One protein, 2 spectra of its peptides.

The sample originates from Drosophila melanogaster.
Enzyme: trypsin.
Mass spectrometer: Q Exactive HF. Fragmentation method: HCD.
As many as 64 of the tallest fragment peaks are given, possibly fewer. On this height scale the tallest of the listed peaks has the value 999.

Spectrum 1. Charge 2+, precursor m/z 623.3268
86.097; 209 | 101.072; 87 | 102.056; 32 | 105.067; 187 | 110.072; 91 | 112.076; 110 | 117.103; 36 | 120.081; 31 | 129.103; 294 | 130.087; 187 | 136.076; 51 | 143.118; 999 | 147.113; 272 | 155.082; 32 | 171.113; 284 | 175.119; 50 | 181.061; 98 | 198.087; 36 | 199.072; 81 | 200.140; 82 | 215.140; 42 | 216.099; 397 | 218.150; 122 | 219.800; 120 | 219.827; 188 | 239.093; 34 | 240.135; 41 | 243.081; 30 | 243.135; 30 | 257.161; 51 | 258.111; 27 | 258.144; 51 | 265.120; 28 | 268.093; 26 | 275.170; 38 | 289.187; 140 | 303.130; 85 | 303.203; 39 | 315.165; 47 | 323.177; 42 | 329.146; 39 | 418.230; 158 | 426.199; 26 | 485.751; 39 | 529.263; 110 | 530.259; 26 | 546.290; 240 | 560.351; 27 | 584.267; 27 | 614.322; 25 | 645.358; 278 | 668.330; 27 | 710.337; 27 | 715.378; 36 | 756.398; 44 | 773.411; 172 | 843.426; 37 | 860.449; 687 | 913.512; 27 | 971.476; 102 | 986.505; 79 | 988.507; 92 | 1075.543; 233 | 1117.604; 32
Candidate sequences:
#1 GISQSQVQEAAK (99%)
Peak labels: {"L/I immonium": 86.097, "Q immonium": 101.072, "E immonium": 102.056, "y1-H2O": 129.103, "y1-NH3": 130.087, "a2": 143.118, "y1": 147.113, "b2": 171.113, "internal SQ-H2O": 198.087, "y2-H2O": 200.140, "internal SQ": 216.099, "y2": 218.150, "b3-H2O": 240.135, "internal QE": 258.111, "b3": 258.144, "y3": 289.187, "internal SQS": 303.130, "internal SQV": 315.165, "internal QEA": 329.146, "y4": 418.230, "y9-H2O 2+": 485.751, "y5-NH3": 529.263, "y5": 546.290, "b6-NH3": 584.267, "precursor-H2O 2+": 614.322, "y6": 645.358, "y7": 773.411, "y8-NH3": 843.426, "y8": 860.449, "y9-NH3": 971.476, "y9": 988.507, "y10": 1075.543}

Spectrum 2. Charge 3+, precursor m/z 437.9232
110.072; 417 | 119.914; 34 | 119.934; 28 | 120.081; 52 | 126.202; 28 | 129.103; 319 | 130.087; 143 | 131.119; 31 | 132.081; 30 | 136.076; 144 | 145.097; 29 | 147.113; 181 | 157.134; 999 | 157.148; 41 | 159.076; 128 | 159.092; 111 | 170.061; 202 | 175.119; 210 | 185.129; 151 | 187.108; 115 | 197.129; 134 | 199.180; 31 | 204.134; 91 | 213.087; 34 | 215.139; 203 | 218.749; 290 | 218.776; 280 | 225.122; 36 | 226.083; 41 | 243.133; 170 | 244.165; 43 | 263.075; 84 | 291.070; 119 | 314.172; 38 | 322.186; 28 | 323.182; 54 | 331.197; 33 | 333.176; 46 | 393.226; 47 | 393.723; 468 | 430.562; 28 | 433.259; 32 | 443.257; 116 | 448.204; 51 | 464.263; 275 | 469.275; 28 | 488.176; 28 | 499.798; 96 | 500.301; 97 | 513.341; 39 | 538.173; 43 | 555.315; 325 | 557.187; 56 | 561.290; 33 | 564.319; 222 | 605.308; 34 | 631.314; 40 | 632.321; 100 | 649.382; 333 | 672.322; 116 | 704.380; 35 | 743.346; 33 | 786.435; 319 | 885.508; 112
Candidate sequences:
#1 AIELVHK[Carbamidomethyl]AAFR (90%)
Peak labels: {"H immonium": 110.072, "F immonium": 120.081, "a2": 157.134, "y1": 175.119, "b2": 185.129, "internal IE-CO": 215.139, "internal IE-H2O": 225.122, "internal IE": 243.133, "b3": 314.172, "y2": 322.186, "internal HK[Carbamidomethyl]": 323.182, "y3": 393.226, "y6 2+": 393.723, "y7 2+": 443.257, "y4": 464.263, "y8 2+": 499.798, "y8 2+ iso1": 500.301, "y9-H2O 2+": 555.315, "y9 2+": 564.319, "y5": 649.382, "y6": 786.435, "y7": 885.508}

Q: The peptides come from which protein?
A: AT02348p (UQCR-C2, Q9VV75).

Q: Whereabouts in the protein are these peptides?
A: AIELVHKAAFR (164-174), GISQSQVQEAAK (404-415).

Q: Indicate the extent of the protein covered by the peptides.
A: Out of 440 residues, 23; that is 5%.